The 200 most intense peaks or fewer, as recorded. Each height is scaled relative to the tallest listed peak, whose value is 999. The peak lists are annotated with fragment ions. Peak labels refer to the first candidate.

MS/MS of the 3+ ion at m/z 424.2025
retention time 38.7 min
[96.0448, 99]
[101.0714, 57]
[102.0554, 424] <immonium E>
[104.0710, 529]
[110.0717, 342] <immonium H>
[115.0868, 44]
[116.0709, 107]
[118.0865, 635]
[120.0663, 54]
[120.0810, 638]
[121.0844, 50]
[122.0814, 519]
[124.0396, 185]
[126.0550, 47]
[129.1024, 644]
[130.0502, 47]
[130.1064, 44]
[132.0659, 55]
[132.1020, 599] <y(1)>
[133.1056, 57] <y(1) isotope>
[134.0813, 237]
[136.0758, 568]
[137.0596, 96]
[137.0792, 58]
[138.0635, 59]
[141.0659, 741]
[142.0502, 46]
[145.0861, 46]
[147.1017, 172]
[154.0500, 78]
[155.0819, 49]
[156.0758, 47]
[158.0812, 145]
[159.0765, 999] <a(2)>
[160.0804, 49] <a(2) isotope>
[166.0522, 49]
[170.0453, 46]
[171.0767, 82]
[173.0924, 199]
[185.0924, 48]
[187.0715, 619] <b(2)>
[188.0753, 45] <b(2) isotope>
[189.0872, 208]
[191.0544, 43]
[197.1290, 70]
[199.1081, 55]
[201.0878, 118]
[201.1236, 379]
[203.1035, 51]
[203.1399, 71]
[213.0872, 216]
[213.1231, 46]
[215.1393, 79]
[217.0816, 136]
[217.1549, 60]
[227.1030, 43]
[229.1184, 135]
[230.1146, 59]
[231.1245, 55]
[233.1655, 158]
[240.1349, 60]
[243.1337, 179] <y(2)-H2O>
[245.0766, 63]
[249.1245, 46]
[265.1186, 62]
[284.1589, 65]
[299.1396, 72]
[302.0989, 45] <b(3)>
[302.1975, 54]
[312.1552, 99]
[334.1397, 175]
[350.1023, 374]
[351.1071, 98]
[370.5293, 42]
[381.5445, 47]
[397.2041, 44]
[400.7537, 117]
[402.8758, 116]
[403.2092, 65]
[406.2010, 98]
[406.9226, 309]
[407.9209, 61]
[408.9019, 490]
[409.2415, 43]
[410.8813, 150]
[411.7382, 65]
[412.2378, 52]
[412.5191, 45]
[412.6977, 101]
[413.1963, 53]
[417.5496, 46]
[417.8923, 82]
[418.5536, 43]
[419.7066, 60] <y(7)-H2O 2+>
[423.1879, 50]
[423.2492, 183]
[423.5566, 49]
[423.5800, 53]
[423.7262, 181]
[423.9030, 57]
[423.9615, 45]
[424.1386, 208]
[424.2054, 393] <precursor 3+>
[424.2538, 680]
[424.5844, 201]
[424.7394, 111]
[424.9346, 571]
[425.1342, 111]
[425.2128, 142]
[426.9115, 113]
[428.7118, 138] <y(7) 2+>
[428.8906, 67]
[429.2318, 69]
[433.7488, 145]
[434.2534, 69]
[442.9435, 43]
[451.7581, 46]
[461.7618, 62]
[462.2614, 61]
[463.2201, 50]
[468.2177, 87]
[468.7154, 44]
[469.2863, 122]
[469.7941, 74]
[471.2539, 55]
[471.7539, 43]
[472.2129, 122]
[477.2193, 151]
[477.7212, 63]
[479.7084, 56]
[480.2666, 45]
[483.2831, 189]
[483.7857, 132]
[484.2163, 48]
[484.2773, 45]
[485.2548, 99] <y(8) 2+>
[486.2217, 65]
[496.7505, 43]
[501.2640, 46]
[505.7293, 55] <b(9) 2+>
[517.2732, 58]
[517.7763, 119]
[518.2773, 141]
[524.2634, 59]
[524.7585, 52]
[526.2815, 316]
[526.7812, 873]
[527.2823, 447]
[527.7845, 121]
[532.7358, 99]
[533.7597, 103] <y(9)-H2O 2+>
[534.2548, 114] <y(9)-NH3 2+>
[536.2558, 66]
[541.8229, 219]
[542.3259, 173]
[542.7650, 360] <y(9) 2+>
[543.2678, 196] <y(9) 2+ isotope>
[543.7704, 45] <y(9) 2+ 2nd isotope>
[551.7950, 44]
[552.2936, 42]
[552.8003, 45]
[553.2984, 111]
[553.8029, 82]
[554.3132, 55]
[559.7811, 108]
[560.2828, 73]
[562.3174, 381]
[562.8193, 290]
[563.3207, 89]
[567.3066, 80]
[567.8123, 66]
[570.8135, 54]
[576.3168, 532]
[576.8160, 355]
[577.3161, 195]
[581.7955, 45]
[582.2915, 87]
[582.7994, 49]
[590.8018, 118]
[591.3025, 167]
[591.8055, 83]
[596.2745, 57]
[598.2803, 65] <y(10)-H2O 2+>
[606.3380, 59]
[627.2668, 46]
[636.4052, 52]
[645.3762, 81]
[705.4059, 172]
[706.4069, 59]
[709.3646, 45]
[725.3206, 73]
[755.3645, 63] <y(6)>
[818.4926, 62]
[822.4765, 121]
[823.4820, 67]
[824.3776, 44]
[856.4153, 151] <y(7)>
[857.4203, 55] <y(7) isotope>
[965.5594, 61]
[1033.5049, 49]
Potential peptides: {"GEDLTKNHDEL": 0.99}
Mods: none; Calculated monoisotopic mass: 1269.5837 Da; Backbone bonds with an ion: 6 of 10; From protein: Reticulocalbin-1 (RCN1, Q15293); Location: 321-331; Species: Homo sapiens

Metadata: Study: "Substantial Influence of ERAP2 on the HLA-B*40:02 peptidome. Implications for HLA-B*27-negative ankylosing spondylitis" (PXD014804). The analysed material came from Homo sapiens. The sample: strain: HMy2.C1R transfected with HLA-B*40:02; material: B lymphoblastoid cells; extract: HLA class I-bound peptides (W6/32 immunoaffinity, acid elution). Peptides analyzed as is, no protease digest. How were the spectra acquired? On Q Exactive, using HCD.